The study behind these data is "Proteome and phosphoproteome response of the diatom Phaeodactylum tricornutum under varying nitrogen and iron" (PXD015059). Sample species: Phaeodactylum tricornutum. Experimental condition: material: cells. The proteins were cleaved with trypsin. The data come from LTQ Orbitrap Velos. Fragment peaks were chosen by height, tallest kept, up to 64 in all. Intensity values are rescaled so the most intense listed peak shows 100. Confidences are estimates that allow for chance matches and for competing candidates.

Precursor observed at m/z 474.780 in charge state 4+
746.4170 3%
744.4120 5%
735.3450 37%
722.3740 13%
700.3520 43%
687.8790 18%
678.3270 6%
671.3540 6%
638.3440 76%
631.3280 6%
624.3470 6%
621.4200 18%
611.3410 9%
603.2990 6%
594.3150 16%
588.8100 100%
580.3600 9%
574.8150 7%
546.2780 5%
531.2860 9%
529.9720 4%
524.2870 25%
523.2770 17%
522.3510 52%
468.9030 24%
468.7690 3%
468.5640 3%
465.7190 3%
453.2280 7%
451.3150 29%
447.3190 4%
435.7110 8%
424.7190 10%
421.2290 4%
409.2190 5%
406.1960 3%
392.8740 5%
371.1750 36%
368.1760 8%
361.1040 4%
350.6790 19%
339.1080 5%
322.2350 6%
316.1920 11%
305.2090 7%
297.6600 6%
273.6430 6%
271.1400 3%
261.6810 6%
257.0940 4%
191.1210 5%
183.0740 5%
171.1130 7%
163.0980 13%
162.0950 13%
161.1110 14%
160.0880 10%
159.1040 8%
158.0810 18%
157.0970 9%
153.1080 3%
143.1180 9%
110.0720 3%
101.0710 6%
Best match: [iTRAQ8plex]-TIRDEQEVVAK[iTRAQ8plex], almost certain, 98%
Elemental formula: C68[13C]14H142N22[15N]2O26
Explained intensity: 41%
Backbone bonds with an ion: 6 of 10
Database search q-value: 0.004
Protein's organism: Phaeodactylum tricornutum
Precursor neutral mass: 1895.091 Da
Peak assignments:
746.4170 3% ?
744.4120 5% ?
735.3450 37% ?
722.3740 13% ?
700.3520 43% ?
687.8790 18% b9++
678.3270 6% ?
671.3540 6% ?
638.3440 76% b8++
631.3280 6% ?
624.3470 6% ?
621.4200 18% y3+
611.3410 9% y8++
603.2990 6% ?
594.3150 16% ?
588.8100 100% b7++
580.3600 9% ?
574.8150 7% ?
546.2780 5% ?
531.2860 9% ?
529.9720 4% ?
524.2870 25% b6++
523.2770 17% ?
522.3510 52% y2+
468.9030 24% ?
468.7690 3% ?
468.5640 3% ?
465.7190 3% ?
453.2280 7% ?
451.3150 29% y1+
447.3190 4% ?
435.7110 8% ?
424.7190 10% ?
421.2290 4% ?
409.2190 5% ?
406.1960 3% ?
392.8740 5% ?
371.1750 36% ?
368.1760 8% ?
361.1040 4% ?
350.6790 19% ?
339.1080 5% ?
322.2350 6% ?
316.1920 11% ?
305.2090 7% cleaved tag
297.6600 6% ?
273.6430 6% ?
271.1400 3% ?
261.6810 6% y2++
257.0940 4% ?
191.1210 5% ?
183.0740 5% ?
171.1130 7% ?
163.0980 13% ?
162.0950 13% ?
161.1110 14% ?
160.0880 10% ?
159.1040 8% ?
158.0810 18% ?
157.0970 9% ?
153.1080 3% ?
143.1180 9% ?
110.0720 3% ?
101.0710 6% Imm-Q